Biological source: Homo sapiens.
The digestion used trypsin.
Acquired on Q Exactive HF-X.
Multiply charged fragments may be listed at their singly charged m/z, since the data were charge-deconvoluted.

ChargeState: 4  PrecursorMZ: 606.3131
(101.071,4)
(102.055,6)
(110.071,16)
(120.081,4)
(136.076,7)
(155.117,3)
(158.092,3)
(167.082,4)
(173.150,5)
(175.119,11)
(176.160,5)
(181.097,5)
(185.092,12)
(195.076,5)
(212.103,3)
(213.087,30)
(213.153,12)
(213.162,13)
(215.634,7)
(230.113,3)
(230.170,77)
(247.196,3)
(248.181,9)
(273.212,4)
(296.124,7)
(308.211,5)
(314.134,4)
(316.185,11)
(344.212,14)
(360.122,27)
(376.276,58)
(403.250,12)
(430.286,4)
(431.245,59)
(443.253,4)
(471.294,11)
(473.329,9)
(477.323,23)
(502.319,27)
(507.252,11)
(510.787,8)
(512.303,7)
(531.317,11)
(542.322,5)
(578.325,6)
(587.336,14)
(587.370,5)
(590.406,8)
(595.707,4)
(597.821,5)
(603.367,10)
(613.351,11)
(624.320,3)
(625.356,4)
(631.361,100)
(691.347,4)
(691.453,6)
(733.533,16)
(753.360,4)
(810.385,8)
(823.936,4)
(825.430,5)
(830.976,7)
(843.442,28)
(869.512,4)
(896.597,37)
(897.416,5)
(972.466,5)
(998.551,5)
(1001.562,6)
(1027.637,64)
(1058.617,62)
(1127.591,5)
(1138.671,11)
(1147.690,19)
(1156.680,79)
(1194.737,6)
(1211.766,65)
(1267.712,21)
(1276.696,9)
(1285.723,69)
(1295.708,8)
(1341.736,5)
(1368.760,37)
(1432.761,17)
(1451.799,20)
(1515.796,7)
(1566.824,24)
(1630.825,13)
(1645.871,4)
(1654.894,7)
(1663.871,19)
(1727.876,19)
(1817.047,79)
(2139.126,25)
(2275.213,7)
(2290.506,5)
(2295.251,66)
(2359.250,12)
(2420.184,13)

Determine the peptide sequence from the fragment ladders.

In neutral form, the 4+ precursor at m/z 606.3131 has a mass of 2421.223 Da.

We read the y series from the C-terminus, starting from water plus a proton (19.018):
y1 376.276: +357.258 = K(+229.16)
y2 733.533: +357.257 = K(+229.16)
y3 896.597: +163.064 = Y
y4 1027.637: +131.040 = M
y5 1156.680: +129.043 = E
y6 1285.723: +129.043 = E
y7 1432.761: +147.038 = M(+15.99)
Last y ion to whole peptide (MH+): 989.47 = residues not identified by this step

b series, reading in from the N-terminus, initial value a proton (1.007):
b1 344.212: +343.205 = N with the terminal +229.16
b2 431.245: +87.033 = S
b4 631.361: +200.116 = perhaps L/I + S, or T + V (order unknown)
b6 843.442: +212.081 = perhaps D + P (order unknown)

Across the two ladders, b 843.442 to the complement of y 1432.761: 147.03 = M(+15.99)

That gives [TMT6plex]-NS{200.116}{212.081}M[Oxidation]M[Oxidation]EEMYK[TMT6plex]K[TMT6plex]; these steps do not settle the rest.

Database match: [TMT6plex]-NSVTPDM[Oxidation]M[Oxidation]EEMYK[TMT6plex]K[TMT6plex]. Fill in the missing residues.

VT weighs 200.116, for the gap of 200.116.
PD weighs 212.080, for the gap of 212.081.
Total: 2421.220 Da calculated, 2421.223 Da from the precursor.

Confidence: 0.99
Ions assigned:
631.361  b(4)
1156.680  y(5)
230.170  tag ion
1285.723  y(6)
1027.637  y(4)
431.245  b(2)
376.276  y(1)
1368.760  y(7)-CH4SO
896.597  y(3)
843.442  b(6)
360.122  internal PDM[Oxidation]
502.319  a(3)
1267.712  y(6)-H2O
1727.876  y(10)-CH4SO
1432.761  y(7)
733.533  y(2)
344.212  b(1)
1630.825  y(9)-CH4SO
403.250  a(2)
1138.671  y(5)-H2O
613.351  b(4)-H2O
603.367  a(4)
1515.796  y(8)-CH4SO
512.303  b(3)-H2O
296.124  internal TPD-H2O
136.076  imm(Y)
102.055  imm(E)
825.430  b(6)-H2O
972.466  b(7)-H2O
314.134  internal TPD